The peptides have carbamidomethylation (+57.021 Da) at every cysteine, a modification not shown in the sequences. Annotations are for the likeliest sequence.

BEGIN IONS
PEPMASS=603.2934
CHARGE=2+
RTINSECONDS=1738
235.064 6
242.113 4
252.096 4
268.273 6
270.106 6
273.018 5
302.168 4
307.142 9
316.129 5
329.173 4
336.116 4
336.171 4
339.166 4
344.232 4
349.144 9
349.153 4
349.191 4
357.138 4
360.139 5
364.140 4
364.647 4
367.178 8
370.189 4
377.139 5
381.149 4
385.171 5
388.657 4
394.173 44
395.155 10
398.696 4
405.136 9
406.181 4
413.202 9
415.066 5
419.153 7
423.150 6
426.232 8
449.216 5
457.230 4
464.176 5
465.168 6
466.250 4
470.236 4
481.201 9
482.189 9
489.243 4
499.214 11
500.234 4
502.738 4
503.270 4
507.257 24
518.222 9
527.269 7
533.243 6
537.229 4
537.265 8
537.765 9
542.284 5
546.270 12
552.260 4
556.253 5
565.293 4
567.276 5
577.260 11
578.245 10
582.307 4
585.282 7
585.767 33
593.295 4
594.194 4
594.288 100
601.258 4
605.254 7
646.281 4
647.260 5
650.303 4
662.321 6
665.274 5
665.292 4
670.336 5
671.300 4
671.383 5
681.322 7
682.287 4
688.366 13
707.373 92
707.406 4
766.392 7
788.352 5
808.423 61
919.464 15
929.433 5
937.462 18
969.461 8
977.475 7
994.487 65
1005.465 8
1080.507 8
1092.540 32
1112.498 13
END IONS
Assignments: y2+ +CK = 307.14, y3+ +S = 394.17, y4+ +L = 507.26, y5+ +S = 594.29, y6+ +L = 707.37, y7+ +T = 808.42, y8+ +E = 937.46, y9+ +G = 994.49, y10++ +P = 546.27, b5+ = 499.21, y4-H2O+ = 489.24, y5-NH3+ = 577.26, y10-H2O++ = 537.27, b3-NH3+ = 252.10, b5-H2O+ = 481.20, b5-NH3+ = 482.19, b7-H2O+ = 681.32, internal TLS = 302.17, internal PGET = 385.17, internal PGETLS = 585.28, y10-H2O++ M+1 = 537.77
Hits:
  NPGETLSLSCK, 99%
Chemical formula: C49H84N14O19S
Theoretical neutral mass: 1204.5758 Da
Mass error: -2.9 ppm
Share of listed intensity explained: 51%
Bond coverage: 9 of 10
Precursor neutral mass: 1204.572 Da
Residues the ladder does not order: C10-K11

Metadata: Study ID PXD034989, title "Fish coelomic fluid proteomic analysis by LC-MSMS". Proteins were subjected to digestion with trypsin. The mass spectrometer was timsTOF Pro.